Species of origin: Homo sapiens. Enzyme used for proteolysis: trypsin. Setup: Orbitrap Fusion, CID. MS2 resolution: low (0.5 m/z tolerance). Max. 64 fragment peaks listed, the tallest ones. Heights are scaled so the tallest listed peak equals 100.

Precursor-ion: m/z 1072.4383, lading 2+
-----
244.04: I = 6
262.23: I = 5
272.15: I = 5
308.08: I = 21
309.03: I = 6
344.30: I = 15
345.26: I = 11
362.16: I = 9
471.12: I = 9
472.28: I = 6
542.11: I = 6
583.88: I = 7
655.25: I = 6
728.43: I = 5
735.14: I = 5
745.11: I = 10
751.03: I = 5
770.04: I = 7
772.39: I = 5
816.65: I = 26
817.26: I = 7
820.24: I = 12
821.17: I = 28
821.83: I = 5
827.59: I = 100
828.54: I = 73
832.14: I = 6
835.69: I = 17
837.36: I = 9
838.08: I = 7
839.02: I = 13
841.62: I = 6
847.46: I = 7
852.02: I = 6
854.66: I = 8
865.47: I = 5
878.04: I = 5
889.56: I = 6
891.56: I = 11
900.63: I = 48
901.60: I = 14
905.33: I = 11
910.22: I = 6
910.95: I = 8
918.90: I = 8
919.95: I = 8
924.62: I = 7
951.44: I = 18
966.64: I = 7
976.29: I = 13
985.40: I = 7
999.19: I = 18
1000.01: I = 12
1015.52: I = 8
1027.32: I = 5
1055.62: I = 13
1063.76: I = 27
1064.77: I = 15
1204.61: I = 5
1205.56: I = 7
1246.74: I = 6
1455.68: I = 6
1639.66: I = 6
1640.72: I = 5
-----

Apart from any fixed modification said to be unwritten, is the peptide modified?
Reportable modification: yes; carbamidomethylation on C4 and carbamidomethylation on C17.

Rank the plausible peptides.
GWTC(cam)PSPDSTREDLAYC(cam)E
Probability: 0.99

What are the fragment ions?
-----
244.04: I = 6 [b2]
262.23: I = 5 [unknown]
272.15: I = 5 [unknown]
308.08: I = 21 [y2]
309.03: I = 6 [unknown]
344.30: I = 15 [unknown]
345.26: I = 11 [unknown]
362.16: I = 9 [unknown]
471.12: I = 9 [y3]
472.28: I = 6 [unknown]
542.11: I = 6 [y4]
583.88: I = 7 [unknown]
655.25: I = 6 [y5]
728.43: I = 5 [y12²⁺]
735.14: I = 5 [unknown]
745.11: I = 10 [unknown]
751.03: I = 5 [unknown]
770.04: I = 7 [unknown]
772.39: I = 5 [unknown]
816.65: I = 26 [unknown]
817.26: I = 7 [unknown]
820.24: I = 12 [y14²⁺]
821.17: I = 28 [unknown]
821.83: I = 5 [unknown]
827.59: I = 100 [unknown]
828.54: I = 73 [unknown]
832.14: I = 6 [unknown]
835.69: I = 17 [unknown]
837.36: I = 9 [b15²⁺]
838.08: I = 7 [unknown]
839.02: I = 13 [unknown]
841.62: I = 6 [unknown]
847.46: I = 7 [unknown]
852.02: I = 6 [unknown]
854.66: I = 8 [unknown]
865.47: I = 5 [unknown]
878.04: I = 5 [unknown]
889.56: I = 6 [unknown]
891.56: I = 11 [y15-H2O²⁺]
900.63: I = 48 [y15²⁺]
901.60: I = 14 [unknown]
905.33: I = 11 [unknown]
910.22: I = 6 [unknown]
910.95: I = 8 [unknown]
918.90: I = 8 [b16²⁺]
919.95: I = 8 [unknown]
924.62: I = 7 [unknown]
951.44: I = 18 [unknown]
966.64: I = 7 [unknown]
976.29: I = 13 [unknown]
985.40: I = 7 [unknown]
999.19: I = 18 [b17²⁺]
1000.01: I = 12 [unknown]
1015.52: I = 8 [unknown]
1027.32: I = 5 [unknown]
1055.62: I = 13 [y8]
1063.76: I = 27 [precursor-H2O²⁺]
1064.77: I = 15 [unknown]
1204.61: I = 5 [unknown]
1205.56: I = 7 [unknown]
1246.74: I = 6 [unknown]
1455.68: I = 6 [y12]
1639.66: I = 6 [y14]
1640.72: I = 5 [y14 isotope]
-----

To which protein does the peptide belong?
Bromodomain adjacent to zinc finger domain protein 2A (BAZ2A, Q9UIF9), residues 1537 to 1554.

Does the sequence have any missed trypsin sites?
1 left uncut: after R11.